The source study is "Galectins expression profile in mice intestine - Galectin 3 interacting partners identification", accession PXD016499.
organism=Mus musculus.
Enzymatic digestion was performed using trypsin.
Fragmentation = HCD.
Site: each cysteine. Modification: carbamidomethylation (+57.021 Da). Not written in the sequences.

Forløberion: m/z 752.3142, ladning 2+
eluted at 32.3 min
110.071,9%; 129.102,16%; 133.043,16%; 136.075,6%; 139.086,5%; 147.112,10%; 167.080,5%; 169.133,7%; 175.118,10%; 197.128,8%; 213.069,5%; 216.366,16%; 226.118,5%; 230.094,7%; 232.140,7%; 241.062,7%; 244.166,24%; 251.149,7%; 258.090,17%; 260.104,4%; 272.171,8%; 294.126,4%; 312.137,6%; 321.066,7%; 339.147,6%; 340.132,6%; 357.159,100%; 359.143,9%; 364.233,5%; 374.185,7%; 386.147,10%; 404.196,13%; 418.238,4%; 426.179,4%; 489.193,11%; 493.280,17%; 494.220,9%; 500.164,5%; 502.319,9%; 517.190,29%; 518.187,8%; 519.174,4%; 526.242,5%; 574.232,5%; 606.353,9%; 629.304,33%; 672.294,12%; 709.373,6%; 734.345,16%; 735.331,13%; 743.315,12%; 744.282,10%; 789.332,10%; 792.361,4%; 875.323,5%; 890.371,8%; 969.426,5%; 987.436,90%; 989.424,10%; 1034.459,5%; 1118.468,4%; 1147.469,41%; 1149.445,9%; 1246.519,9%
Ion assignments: y1 +K = 147.112; y2 +P = 244.166; y3 +C = 404.196; y5 +PQ = 629.304; y6 +C = 789.332; y7 +T = 890.371; y8 +P = 987.436; y8^2+ = 494.220; y9 +C = 1147.469; y9^2+ = 574.232; y10 +V = 1246.519; y11^2+ +P = 672.294; b2 +CP = 258.090; b3 +V = 357.159; b4 +C = 517.190; b7 +PTC = 875.323; y1-H2O = 129.102; y8-H2O = 969.426; b3-H2O = 339.147; a1 = 133.043; a2 = 230.094; a4 = 489.193; parent-H2O^2+ = 743.315; PV-CO internal = 169.133; PV internal = 197.128; PQ internal = 226.118; VC internal = 260.104; CPQ internal = 386.147; PTCPQC internal = 744.282
Interpretation: CPVCPTCPQCPK
Probability: 0.99
Mods: only the fixed ones | Molecular formula: C60H98N18O19S4 | Monoisotopic mass: 1502.6138 Da | Explained intensity: 67% | Backbone bonds with an ion: 10 of 11 | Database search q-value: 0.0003 | Order taken from the database: P8-Q9